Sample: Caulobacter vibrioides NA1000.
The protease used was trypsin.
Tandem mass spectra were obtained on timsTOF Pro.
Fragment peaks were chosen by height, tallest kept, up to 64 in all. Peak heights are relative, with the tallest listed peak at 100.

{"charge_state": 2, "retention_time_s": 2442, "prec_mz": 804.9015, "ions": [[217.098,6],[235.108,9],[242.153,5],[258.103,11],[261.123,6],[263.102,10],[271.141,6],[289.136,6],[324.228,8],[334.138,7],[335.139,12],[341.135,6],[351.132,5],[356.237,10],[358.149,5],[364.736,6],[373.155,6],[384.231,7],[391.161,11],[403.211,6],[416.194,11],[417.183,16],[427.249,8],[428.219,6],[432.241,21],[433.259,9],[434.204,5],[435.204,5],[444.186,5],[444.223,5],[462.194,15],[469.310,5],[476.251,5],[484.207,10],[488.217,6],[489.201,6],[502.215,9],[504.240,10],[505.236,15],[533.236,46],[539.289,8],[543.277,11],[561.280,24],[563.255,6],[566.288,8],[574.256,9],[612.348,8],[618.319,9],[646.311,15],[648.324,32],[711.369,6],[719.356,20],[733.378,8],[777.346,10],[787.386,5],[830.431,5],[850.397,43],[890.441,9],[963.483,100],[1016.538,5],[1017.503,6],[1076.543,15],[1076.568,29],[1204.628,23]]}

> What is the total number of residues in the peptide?
Number of residues: 16.

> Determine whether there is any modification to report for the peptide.
Yes. Modification list: deamidation on N13.

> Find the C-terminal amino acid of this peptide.
Lysine, K.

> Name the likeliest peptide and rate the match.
FDAAGAILMASEN[Deamidated]AVK
Confidence in the match: 0.90

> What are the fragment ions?
432.241: y4, 561.280: y5, 648.324: y6, 719.356: y7, 850.397: y8, 963.483: y9, 1076.568: y10, 1204.628: y12, 263.102: b2, 334.138: b3, 462.194: b5, 533.236: b6, 646.311: b7, 890.441: b9, 543.277: y5-H2O, 417.183: y8-NH3(2+), 444.186: b5-H2O, 235.108: a2, 434.204: a5, 505.236: a6, 618.319: a7, 271.141: AAGA internal

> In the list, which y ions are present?
y4, y5, y6, y7, y8, y9, y10 and y12.

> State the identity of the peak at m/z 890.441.
You are looking at b9 at m/z 890.441, which corresponds to the first 9 residues (FDAAGAILM), charge 1+.